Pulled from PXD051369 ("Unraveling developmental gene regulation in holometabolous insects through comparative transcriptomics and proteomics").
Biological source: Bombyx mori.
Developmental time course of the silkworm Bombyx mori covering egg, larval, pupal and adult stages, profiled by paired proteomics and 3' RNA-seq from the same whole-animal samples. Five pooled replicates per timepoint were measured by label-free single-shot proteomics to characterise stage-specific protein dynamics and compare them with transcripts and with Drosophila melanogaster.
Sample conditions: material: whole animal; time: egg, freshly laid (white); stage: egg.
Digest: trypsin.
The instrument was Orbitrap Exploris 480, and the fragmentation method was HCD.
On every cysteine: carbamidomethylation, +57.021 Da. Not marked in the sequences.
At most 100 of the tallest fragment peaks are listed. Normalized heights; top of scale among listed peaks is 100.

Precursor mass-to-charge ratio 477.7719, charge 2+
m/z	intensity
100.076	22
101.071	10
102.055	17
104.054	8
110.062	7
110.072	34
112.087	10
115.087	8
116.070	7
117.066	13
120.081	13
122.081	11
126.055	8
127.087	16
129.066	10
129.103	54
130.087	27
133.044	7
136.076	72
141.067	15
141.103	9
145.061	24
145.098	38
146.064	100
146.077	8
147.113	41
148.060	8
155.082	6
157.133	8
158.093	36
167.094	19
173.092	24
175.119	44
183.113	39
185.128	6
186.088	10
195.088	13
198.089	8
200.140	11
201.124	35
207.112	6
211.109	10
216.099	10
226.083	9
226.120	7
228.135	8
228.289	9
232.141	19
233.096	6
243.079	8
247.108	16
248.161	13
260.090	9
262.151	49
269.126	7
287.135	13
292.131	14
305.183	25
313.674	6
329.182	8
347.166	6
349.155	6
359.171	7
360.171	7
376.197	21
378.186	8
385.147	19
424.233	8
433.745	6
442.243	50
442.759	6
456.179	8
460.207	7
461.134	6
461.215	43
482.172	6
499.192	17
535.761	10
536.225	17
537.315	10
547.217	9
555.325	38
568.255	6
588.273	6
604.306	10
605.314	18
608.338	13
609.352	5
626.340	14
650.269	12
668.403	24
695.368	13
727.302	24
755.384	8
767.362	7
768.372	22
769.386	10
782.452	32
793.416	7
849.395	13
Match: ATNLIHGTK
Match confidence: 0.99
Alternatives: -
PTMs: none
Chemical formula: C41H71N13O13
Calculated mass: 953.5294 Da
Precursor error: -0.2 ppm
Bond coverage: 7 of 8
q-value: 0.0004
Organism: Bombyx mori
Observed mass: 953.529 Da
Order not fixed by the main ion series: A1-T2
Fragment annotation:
- 110.07: H immonium
- 129.10: y1-H2O
- 130.09: y1-NH3
- 145.10: a2
- 147.11: y1
- 155.08: b2-H2O
- 173.09: b2
- 248.16: y2
- 269.13: b3-H2O
- 287.14: b3
- 305.18: y3
- 329.18: int. TNL
- 424.23: y4-H2O
- 433.75: y8-NH3^2
- 442.24: y4
- 537.32: y5-H2O
- 555.33: y5
- 782.45: y7